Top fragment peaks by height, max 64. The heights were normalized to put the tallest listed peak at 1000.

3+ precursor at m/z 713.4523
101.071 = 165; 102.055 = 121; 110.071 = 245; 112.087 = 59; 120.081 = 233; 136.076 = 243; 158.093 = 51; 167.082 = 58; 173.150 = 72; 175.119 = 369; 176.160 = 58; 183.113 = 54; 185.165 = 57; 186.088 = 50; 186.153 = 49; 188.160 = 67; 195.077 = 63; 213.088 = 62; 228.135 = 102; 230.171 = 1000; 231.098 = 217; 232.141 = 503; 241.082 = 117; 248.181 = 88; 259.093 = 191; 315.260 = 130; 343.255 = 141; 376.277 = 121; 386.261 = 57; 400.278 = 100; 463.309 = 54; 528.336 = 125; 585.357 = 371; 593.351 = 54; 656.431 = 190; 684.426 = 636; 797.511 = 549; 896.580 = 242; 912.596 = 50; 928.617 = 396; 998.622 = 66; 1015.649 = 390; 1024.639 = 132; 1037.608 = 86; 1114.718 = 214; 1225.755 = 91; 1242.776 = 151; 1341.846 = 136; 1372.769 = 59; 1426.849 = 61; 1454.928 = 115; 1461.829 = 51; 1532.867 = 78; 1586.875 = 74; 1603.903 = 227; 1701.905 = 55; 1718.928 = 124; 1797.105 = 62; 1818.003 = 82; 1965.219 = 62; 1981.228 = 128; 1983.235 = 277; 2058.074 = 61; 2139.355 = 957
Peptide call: [+229.1629]-LGQGVLVQVSPSLVK[+229.1629]R
Estimated probability: 0.99
Theoretical neutral mass: 2137.3353 Da; Share of listed intensity explained: 52%; Bonds covered: 11 of 15; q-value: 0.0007; Taxon: Homo sapiens; Precursor neutral mass: 2137.335 Da
Assignments:
101.07,Q immonium
112.09,R-17 immonium
158.09,y1-17
175.12,y1
230.17,cleaved tag
315.26,a1
343.26,b1
400.28,b2
528.34,b3
585.36,b4
656.43,a5
684.43,b5
797.51,b6
896.58,b7
928.62,y6
998.62,y7-17
1015.65,y7
1024.64,b8
1114.72,y8
1225.76,y9-17
1242.78,y9
1341.85,y10
1454.93,y11

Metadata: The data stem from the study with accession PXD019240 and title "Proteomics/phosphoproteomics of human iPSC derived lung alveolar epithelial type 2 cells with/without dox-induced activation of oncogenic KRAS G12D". organism=Homo sapiens. Conditions of this sample: strain: iPSC line with NKX2-1 GFP and SFTPC tdTomato reporters; material: iPSC-derived alveolar epithelial type 2 cells; genotype: doxycycline-inducible KRAS G12D in AAVS1; extract: whole proteome; tmt mix: doxycycline vs vehicle. The peptides result from digestion with trypsin. Spectra were acquired on Q Exactive HF-X. The peak lists were processed by MaxQuant, which moves fragments of known charge to their 1+ m/z.